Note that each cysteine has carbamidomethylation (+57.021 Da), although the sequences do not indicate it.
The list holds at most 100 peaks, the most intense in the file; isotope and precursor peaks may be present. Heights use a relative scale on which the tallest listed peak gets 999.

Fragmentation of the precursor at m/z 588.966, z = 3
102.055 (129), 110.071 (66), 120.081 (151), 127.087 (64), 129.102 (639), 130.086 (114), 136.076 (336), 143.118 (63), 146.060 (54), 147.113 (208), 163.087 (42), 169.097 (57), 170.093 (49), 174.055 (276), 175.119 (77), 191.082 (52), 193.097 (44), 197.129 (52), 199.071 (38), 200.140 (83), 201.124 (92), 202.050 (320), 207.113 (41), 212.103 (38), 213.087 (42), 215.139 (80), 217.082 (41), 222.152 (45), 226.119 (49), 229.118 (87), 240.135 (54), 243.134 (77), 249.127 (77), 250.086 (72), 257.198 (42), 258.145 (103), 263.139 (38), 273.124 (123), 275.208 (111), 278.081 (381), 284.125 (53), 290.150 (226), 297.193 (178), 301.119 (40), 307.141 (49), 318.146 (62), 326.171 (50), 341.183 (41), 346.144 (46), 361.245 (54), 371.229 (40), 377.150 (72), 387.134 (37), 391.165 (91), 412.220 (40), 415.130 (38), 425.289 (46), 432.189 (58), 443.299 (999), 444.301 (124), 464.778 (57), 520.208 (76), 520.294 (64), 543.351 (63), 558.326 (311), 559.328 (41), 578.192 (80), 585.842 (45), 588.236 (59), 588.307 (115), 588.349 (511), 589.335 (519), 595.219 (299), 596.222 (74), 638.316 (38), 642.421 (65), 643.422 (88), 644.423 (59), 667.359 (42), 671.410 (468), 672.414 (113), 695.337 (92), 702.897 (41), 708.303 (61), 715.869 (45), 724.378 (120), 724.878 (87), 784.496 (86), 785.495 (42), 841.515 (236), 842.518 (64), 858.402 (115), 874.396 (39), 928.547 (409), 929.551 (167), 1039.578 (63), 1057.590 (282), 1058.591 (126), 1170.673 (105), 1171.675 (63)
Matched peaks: none
Candidate: no reliable match

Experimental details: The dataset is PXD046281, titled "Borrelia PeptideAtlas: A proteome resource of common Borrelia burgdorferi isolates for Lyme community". Organism(s): Borreliella burgdorferi. Recorded for this sample: run type: fraction series; strain: B31-5A4; extract: total proteome, high pH reversed-phase fractionation; fraction: fraction 8.